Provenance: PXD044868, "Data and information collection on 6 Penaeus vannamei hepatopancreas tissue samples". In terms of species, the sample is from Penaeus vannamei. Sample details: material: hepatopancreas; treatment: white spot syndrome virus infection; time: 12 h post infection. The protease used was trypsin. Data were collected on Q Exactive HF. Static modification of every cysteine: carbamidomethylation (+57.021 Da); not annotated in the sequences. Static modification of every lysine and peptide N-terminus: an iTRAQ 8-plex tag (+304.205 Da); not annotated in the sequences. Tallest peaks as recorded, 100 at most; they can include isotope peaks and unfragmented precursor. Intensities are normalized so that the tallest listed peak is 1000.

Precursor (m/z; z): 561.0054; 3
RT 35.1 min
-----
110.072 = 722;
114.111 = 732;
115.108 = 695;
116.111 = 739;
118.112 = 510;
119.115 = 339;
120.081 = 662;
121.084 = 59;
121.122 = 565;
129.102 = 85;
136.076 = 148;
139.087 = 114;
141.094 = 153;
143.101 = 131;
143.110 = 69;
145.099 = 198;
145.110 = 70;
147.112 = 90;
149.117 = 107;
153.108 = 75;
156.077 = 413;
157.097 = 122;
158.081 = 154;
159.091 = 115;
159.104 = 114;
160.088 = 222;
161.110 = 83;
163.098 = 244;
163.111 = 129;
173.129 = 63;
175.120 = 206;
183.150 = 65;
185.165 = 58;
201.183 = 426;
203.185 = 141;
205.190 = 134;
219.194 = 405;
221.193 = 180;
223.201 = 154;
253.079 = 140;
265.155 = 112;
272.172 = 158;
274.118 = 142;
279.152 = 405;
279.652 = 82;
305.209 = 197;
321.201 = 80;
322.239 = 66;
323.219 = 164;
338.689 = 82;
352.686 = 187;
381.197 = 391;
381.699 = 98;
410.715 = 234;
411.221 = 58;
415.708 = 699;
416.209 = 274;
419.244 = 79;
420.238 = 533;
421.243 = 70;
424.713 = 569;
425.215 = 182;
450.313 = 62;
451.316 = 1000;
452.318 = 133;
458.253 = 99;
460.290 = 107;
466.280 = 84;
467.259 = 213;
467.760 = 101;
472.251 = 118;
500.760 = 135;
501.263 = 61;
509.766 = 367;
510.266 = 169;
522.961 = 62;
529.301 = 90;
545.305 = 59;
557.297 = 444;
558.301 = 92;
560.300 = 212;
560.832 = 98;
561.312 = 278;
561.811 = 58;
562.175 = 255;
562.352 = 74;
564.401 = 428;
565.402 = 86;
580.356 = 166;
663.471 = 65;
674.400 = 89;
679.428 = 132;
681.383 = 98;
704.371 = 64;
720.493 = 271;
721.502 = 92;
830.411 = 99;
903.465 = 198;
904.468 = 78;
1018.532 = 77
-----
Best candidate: DHFGSIGVIK
Posterior probability: 90%
Modifications: only the fixed ones | Formula: C63[13C]14H125N19[15N]2O20 | Calculated monoisotopic mass: 1679.9820 Da | Explained intensity: 56% | Source protein: Putative RNA-binding protein cabeza-like (C7M84_015563, A0A3R7PFG5) | Protein positions: 234-243 | Species: Penaeus vannamei | Measured neutral mass: 1679.994 Da | Order not fixed by the main ion series: none
Annotation: [(451.316, "y1"), (116.111, "reporter ion"), (114.111, "reporter ion"), (110.072, "immonium H"), (415.708, "b5-H2O^2+"), (115.108, "reporter ion"), (424.713, "b5^2+"), (121.122, "reporter ion"), (420.238, "b1"), (118.112, "reporter ion"), (557.297, "b2"), (564.401, "y2"), (279.152, "b2^2+"), (381.197, "b4^2+"), (509.766, "b7^2+"), (119.115, "reporter ion"), (416.209, "b5-H2O^2+ isotope"), (720.493, "y4"), (352.686, "b3^2+"), (425.215, "b5^2+ isotope"), (510.266, "b7^2+ isotope"), (500.760, "b7-H2O^2+"), (452.318, "y1 isotope"), (157.097, "internal-GV"), (472.251, "b6-H2O^2+"), (830.411, "b5-H2O"), (381.699, "b4^2+ isotope"), (558.301, "b2 isotope"), (721.502, "y4 isotope"), (529.301, "a2"), (565.402, "y2 isotope"), (129.102, "internal-GV-CO"), (279.652, "b2^2+ isotope"), (1018.532, "b7"), (421.243, "b1 isotope"), (663.471, "y3"), (704.371, "b3"), (501.263, "b7-H2O^2+ isotope")]